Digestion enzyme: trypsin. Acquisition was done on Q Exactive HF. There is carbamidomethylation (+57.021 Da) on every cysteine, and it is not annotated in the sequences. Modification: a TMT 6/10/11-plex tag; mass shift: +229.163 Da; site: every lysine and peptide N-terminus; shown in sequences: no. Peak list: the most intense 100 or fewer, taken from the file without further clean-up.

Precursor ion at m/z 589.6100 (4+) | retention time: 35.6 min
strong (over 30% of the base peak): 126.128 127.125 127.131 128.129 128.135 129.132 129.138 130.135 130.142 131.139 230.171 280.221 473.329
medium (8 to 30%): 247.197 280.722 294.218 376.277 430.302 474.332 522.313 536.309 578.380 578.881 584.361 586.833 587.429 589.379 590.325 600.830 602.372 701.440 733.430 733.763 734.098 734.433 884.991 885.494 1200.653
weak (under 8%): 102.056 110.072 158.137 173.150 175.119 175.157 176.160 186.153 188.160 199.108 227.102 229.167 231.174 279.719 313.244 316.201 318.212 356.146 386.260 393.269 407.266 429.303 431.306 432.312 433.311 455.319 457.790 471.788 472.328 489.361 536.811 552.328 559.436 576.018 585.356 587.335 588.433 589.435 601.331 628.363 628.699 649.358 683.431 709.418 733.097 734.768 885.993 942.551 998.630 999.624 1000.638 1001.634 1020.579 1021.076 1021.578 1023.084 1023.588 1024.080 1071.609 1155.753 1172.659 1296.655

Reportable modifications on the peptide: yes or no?
None to report.

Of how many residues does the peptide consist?
12 amino acid residues.

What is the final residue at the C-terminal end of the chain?
Lysine (K).

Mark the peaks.
* 129.14 = tag reporter
* 230.17 = whole tag
* 126.13 = tag reporter
* 127.13 = tag reporter
* 129.13 = tag reporter
* 128.13 = tag reporter
* 130.14 = tag reporter
* 473.33 = y2
* 130.14 = tag reporter
* 127.13 = tag reporter
* 128.14 = tag reporter
* 131.14 = tag reporter
* 578.38 = y6 2+
* 587.43 = b1
* 294.22 = b1 2+
* 376.28 = y1
* 884.99 = y11 2+
* 701.44 = y4
* 600.83 = b6 2+
* 536.31 = b5 2+
* 602.37 = y3
* 578.88 = y6 2+ M+1
* 474.33 = y2 M+1
* 885.49 = y11 2+ M+1
* 584.36 = y3-H2O
* 1200.65 = b6
* 471.79 = b4 2+
* 407.27 = b3 2+
* 683.43 = y4-H2O
* 231.17 = whole tag M+1
* 628.36 = b10 3+
* 227.10 = internal PE
* 601.33 = b6 2+ M+1
* 552.33 = b8 3+
* 356.15 = internal PEE
* 628.70 = b10 3+ M+1
* 559.44 = a1
* 885.99 = y11 2+ M+2
* 588.43 = b1 M+1
* 455.32 = y2-H2O
* 102.06 = imm(E)
* 1155.75 = y6
* 1172.66 = a6
* 536.81 = b5 2+ M+1
* 649.36 = b7 2+
* 1071.61 = b5
* 199.11 = internal PE-CO
* 589.44 = b1 M+2

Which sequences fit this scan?
- KPEEEEPKVEPK | 90%

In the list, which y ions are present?
y1, y2, y3, y4, y6 and y11.

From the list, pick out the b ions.
b1, b3, b4, b5, b6, b7, b8 and b10.